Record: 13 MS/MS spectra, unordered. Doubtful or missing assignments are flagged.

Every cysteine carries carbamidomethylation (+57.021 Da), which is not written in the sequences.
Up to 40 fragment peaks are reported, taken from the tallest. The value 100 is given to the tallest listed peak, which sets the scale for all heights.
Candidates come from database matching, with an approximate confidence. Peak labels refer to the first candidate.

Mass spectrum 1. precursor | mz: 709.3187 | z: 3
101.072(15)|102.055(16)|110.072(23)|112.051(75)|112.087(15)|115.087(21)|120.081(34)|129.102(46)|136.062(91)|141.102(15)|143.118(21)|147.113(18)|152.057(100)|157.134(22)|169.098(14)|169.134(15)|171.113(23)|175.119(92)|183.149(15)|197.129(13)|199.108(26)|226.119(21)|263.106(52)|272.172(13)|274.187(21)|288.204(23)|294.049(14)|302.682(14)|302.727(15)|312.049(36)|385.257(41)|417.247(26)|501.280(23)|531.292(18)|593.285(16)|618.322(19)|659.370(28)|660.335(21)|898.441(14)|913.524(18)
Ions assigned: 175.119 = y1 +R | 274.187 = y2 +V | 531.292 = y5 +GAE | 618.322 = y6 +S | 197.129 = b2 +VP | 169.134 = a2 | 101.072 = Q immonium | 102.055 = E immonium | 112.087 = R-NH3 immonium | 120.081 = F immonium
Top hit: VPTPPDFSEAAT[Phospho]SQSGAEVR (prob. 0.40) / VPTPPDFSEAATS[Phospho]QSGAEVR (prob. 0.35) / VPT[Phospho]PPDFSEAATSQSGAEVR (prob. 0.10)
The peaks do not settle the modification site.
Protein match: aromatic-amino-acid transaminase (NCU09116, V5IRM1)

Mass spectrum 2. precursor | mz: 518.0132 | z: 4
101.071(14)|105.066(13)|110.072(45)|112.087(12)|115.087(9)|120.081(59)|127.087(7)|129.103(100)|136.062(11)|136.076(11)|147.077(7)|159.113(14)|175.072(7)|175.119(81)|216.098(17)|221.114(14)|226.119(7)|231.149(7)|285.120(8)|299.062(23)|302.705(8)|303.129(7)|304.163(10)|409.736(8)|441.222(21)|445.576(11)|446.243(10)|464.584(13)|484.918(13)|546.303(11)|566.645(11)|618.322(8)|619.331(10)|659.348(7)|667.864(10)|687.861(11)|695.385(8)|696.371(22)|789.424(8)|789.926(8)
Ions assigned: 175.119 = y1 +R | 304.163 = y2 +E | 441.222 = y3 +H | 221.114 = y3²⁺ | 175.072 = b2 +SS | 446.243 = b8-H2O²⁺ | 546.303 = b10-H3PO4²⁺ | 147.077 = a2 | 110.072 = H immonium | 112.087 = R-NH3 immonium
Top hit: SSVPERPRIS[Phospho]PTGALHER (prob. 0.70) / SS[Phospho]VPERPRISPTGALHER (prob. 0.15) / S[Phospho]SVPERPRISPTGALHER (prob. 0.05)
The peaks do not settle the modification site.
Protein match: Ras GTPase activating protein (NCU03116, V5IQZ3)

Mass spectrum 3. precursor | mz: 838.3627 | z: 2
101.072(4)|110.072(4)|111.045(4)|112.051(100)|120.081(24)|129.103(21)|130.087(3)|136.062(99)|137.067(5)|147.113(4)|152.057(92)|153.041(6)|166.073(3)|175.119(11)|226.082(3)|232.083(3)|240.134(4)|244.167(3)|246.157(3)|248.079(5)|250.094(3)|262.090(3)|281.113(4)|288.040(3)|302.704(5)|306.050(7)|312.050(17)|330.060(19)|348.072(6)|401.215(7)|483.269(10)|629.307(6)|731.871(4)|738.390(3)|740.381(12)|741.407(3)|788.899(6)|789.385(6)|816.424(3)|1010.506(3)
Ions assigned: 175.119 = y1 +R | 246.157 = y2 +A | 483.269 = y5-H3PO4 | 789.385 = parent-H3PO4²⁺ | 101.072 = Q immonium
Top hit: KLDEQQSVS[Phospho]PAS[Phospho]AR (prob. 0.35) / KLDEQQS[Phospho]VSPAS[Phospho]AR (prob. 0.15) / KLDEQQS[Phospho]VS[Phospho]PASAR (prob. 0.10)
The peaks do not settle the modification site.

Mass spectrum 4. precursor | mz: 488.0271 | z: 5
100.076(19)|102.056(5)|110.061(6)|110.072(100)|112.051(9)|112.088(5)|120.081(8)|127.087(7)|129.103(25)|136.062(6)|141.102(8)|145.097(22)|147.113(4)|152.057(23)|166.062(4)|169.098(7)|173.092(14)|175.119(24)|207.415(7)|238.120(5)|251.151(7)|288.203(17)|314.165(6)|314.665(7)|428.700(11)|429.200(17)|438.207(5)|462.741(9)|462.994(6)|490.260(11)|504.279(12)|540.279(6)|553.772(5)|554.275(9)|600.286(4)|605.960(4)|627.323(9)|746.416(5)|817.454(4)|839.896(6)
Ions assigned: 175.119 = y1 +R | 288.203 = y2 +L | 504.279 = y4 +SE | 746.416 = y6 +NK | 817.454 = y7 +A | 839.896 = y15²⁺ | 605.960 = y16³⁺ +H | 173.092 = b2 +AT | 145.097 = a2 | 141.102 = int PA-CO | 169.098 = int PA | 251.151 = int LH | 102.056 = E immonium | 110.072 = H immonium | 112.088 = R-NH3 immonium
Top hit: ATPAS[Phospho]LHGEEHTNGHANKSELR (prob. 0.75) / AT[Phospho]PASLHGEEHTNGHANKSELR (prob. 0.05)
The peaks do not settle the modification site.
Protein match: Reticulon-like protein (NCU06361, V5ING7)

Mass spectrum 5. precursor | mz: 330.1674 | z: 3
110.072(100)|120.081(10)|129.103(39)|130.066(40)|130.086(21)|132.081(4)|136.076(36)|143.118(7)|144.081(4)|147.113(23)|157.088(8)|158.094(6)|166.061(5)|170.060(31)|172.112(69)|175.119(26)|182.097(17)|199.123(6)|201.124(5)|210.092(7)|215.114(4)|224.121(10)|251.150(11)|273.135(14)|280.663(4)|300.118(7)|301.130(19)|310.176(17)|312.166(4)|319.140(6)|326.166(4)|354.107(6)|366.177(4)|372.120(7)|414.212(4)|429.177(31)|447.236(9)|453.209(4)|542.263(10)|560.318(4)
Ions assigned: 175.119 = y1 +R | 560.318 = y5 | 280.663 = y5²⁺ | 429.177 = b4 | 158.094 = a2
Top hit: NAQDNLSAR (prob. 0.60)

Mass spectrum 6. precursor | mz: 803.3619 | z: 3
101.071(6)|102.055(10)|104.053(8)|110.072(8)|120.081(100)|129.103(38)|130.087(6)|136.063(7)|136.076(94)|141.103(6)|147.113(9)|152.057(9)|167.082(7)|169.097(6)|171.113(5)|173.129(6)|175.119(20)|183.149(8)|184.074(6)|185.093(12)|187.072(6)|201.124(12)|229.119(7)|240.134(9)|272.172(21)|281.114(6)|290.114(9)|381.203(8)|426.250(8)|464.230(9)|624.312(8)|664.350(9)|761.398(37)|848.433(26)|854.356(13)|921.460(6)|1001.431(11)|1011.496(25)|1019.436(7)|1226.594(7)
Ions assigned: 175.119 = y1 +R | 464.230 = y4 +AMS | 664.350 = y6 +SI | 761.398 = y7 +P | 381.203 = y7²⁺ | 848.433 = y8 +S | 1011.496 = y9 +Y | 1226.594 = y12 +GSA | 1019.436 = b9 | 426.250 = b4-H3PO4 | 854.356 = b8-H2O | 921.460 = b9-H3PO4 | 1001.431 = b9-H2O | 167.082 = int SP-H2O | 173.129 = int SI-CO | 185.093 = int SP | 201.124 = int SI | 104.053 = M immonium | 120.081 = F immonium | 136.076 = Y immonium
Top hit: RTS[Phospho]VFGGSFYGSAYSPSIAMSR (prob. 0.60) / RT[Phospho]SVFGGSFYGSAYSPSIAMSR (prob. 0.30)
The peaks do not settle the modification site.
Protein match: Btz domain-containing protein (NCU04270, Q7RVU7)

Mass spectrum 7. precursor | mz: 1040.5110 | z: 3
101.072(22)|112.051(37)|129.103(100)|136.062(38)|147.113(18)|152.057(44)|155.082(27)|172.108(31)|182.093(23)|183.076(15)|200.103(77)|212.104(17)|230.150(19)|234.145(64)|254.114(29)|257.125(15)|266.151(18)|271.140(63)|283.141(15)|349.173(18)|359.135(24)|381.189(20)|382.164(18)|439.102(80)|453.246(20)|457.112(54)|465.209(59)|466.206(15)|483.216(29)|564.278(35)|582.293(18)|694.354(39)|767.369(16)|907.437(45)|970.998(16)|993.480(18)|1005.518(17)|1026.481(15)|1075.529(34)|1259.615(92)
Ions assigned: 147.113 = y1 +K | 234.145 = y2 +S | 349.173 = y3 +D | 907.437 = y9 | 1075.529 = y11 +PA | 1259.615 = y13 +PS | 694.354 = y14²⁺ +K | 970.998 = y19²⁺ | 200.103 = b2 +QA | 271.140 = b3 +A | 129.103 = y1-H2O | 1005.518 = y20-H3PO4²⁺ | 182.093 = b2-H2O | 183.076 = b2-NH3 | 254.114 = b3-NH3 | 381.189 = b4-H2O | 483.216 = b5-NH3 | 582.293 = b6-NH3 | 767.369 = b8-H2O | 101.072 = a1 | 172.108 = a2 | 230.150 = int TK | 257.125 = int QQ | 266.151 = int PAP | 453.246 = int PVQQ
Top hit: QAAQTVADVKS[Phospho]PVQQTKPSPAPTSTTADSK (prob. 0.90)
Modifications: phosphorylation on S11; Bond coverage: 10 of 29; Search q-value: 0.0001; Protein match: LsmAD domain-containing protein (NCU05400, Q1K8R9)

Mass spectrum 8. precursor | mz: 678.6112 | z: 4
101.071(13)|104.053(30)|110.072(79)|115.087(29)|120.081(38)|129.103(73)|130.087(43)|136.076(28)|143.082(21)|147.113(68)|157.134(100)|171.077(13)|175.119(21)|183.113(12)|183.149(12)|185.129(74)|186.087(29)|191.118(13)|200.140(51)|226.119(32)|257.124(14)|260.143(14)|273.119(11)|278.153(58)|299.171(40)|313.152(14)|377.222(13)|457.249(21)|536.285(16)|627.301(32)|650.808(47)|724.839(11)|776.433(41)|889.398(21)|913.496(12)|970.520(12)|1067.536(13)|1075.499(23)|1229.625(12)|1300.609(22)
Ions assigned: 147.113 = y1 +K | 278.153 = y2 +M | 377.222 = y3 +V | 776.433 = y8 | 913.496 = y9 +H | 457.249 = y9²⁺ | 970.520 = y10 +G | 536.285 = y11²⁺ +T | 185.129 = b2 +LA | 299.171 = b3 +N | 129.103 = y1-H2O | 130.087 = y1-NH3 | 260.143 = y2-H2O | 157.134 = a2 | 186.087 = int AN | 104.053 = M immonium | 110.072 = H immonium | 136.076 = Y immonium
Top hit: LANIDYLRPIVADADTGHGGLTAVMK (prob. 0.90)
Modifications: none; Bond coverage: 9 of 25; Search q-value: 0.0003; Protein match: Isocitrate lyase (acu-3, P28299)

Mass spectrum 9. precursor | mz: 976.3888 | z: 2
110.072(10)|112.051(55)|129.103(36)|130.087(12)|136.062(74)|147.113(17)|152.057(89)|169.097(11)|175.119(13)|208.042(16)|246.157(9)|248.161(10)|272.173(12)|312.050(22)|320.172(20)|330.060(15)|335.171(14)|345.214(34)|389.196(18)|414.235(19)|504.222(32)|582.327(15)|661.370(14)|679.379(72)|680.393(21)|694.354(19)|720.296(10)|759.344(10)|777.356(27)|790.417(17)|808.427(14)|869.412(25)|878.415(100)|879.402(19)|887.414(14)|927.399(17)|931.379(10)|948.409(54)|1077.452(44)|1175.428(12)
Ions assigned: 147.113 = y1 +K | 248.161 = y2 +T | 345.214 = y3 +P | 777.356 = y7 | 320.172 = b2 +RY | 1175.428 = b9 | 129.103 = y1-H2O | 130.087 = y1-NH3 | 414.235 = y4-H3PO4 | 582.327 = y6-H3PO4 | 679.379 = y7-H3PO4 | 759.344 = y7-H2O | 808.427 = y8-H3PO4 | 389.196 = b3-H3PO4 | 504.222 = b4-H3PO4 | 720.296 = b6-H3PO4 | 948.409 = b8-H3PO4 | 1077.452 = b9-H3PO4 | 927.399 = parent-H3PO4²⁺ | 169.097 = int PA
Top hit: RYS[Phospho]DSEIDEPPAS[Phospho]PTK (prob. 0.95)
Modifications: phosphorylation on S3 and phosphorylation on S13; Bond coverage: 5 of 15; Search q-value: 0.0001; Protein match: Cytoplasmic dynein 1 intermediate chain 2 (ro-6, Q7S2K7)

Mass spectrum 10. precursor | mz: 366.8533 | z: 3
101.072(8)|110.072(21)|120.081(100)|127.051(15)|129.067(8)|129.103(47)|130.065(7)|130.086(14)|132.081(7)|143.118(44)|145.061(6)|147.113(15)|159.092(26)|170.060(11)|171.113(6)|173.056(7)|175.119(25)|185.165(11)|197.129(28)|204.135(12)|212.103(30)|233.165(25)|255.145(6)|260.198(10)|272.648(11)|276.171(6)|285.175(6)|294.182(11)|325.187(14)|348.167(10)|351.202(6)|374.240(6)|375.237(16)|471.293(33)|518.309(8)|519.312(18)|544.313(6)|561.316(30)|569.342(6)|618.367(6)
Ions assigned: 147.113 = y1 +K | 294.182 = y2 +F | 569.342 = y4 +FK | 285.175 = y4²⁺ | 129.103 = y1-H2O | 130.086 = y1-NH3 | 276.171 = y2-H2O | 120.081 = F immonium
Top hit: ELGDDFKFK (prob. 0.90)
Modifications: none; Bond coverage: 3 of 8; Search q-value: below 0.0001; Protein match: HAD-superfamily hydrolase (cut-1, V5IM63)

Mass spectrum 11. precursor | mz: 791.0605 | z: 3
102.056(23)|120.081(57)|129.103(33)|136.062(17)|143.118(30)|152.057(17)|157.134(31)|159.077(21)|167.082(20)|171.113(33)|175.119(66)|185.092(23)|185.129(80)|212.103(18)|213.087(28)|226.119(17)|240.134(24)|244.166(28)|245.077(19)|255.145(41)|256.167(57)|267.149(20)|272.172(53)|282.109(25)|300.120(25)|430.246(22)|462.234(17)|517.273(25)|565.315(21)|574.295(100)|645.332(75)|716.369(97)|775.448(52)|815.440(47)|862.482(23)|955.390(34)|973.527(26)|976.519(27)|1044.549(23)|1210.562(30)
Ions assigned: 175.119 = y1 +R | 272.172 = y2 +P | 430.246 = y4 +GT | 517.273 = y5 +S | 574.295 = y6 +G | 645.332 = y7 +A | 716.369 = y8 +A | 815.440 = y9 +V | 1044.549 = y12 +ASA | 185.129 = b2 +AL | 256.167 = b3 +A | 255.145 = y2-NH3 | 1210.562 = b13-H2O | 157.134 = a2 | 143.118 = int VA-CO | 159.077 = int AS | 167.082 = int PS-H2O | 171.113 = int VA | 185.092 = int PS
Top hit: ALAPPSPS[Phospho]PSVGSVASAVAAGSGTPR (prob. 0.35) / ALAPPS[Phospho]PSPSVGSVASAVAAGSGTPR (prob. 0.30) / ALAPPSPSPS[Phospho]VGSVASAVAAGSGTPR (prob. 0.15) / ALAPPSPSPSVGS[Phospho]VASAVAAGSGTPR (prob. 0.10)
The peaks do not settle the modification site.
Protein match: Transcription initiation factor IIE subunit beta (NCU03909, F5HDH6)

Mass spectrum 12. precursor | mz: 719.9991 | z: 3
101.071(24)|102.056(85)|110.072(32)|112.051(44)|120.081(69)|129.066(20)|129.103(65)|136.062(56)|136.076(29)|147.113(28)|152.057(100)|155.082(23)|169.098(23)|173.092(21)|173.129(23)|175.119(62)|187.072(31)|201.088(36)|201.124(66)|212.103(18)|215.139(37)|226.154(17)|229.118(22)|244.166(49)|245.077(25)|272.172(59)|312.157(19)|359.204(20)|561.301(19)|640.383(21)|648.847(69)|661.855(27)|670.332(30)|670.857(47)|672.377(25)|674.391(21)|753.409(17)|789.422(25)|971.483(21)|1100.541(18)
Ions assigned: 175.119 = y1 +R | 272.172 = y2 +P | 561.301 = y5 +TST | 674.391 = y6 +L | 789.422 = y7 +D | 101.071 = Q immonium | 110.072 = H immonium | 120.081 = F immonium
Top hit: HAATTGTSS[Phospho]TQFVDLTSTPR (prob. 0.20) / HAATTGTS[Phospho]STQFVDLTSTPR (prob. 0.15) / HAAT[Phospho]TGTSSTQFVDLTSTPR (prob. 0.15) / HAATTGTSST[Phospho]QFVDLTSTPR (prob. 0.15)
The peaks do not settle the modification site.

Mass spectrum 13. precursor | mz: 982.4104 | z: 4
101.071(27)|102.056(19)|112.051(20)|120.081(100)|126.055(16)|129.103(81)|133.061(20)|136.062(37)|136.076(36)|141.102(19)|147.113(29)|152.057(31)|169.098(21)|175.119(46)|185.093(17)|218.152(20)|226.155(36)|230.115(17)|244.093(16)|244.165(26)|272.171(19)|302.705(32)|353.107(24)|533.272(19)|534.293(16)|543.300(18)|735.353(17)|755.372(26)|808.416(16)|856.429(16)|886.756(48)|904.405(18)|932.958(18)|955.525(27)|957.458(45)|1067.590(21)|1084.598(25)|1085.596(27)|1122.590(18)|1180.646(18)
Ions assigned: 147.113 = y1 +K | 218.152 = y2 +A | 955.525 = y9 | 1180.646 = y11 +PK | 755.372 = b8 | 856.429 = b9 +T | 129.103 = y1-H2O | 169.098 = b2-NH3 | 120.081 = b3-H2O²⁺ | 101.071 = Q immonium | 102.056 = E immonium | 136.076 = Y immonium
Top hit: KGAQANNATES[Phospho]GDEDDDAS[Phospho]DVDYFAPKPTPEELAAK (prob. 0.20) / KGAQANNATES[Phospho]GDEDDDASDVDY[Phospho]FAPKPTPEELAAK (prob. 0.15) / KGAQANNATESGDEDDDAS[Phospho]DVDY[Phospho]FAPKPTPEELAAK (prob. 0.15)
The peaks do not settle the modification site.

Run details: Sample from Neurospora crassa. Proteolysis was carried out with trypsin. Instrument | Q Exactive.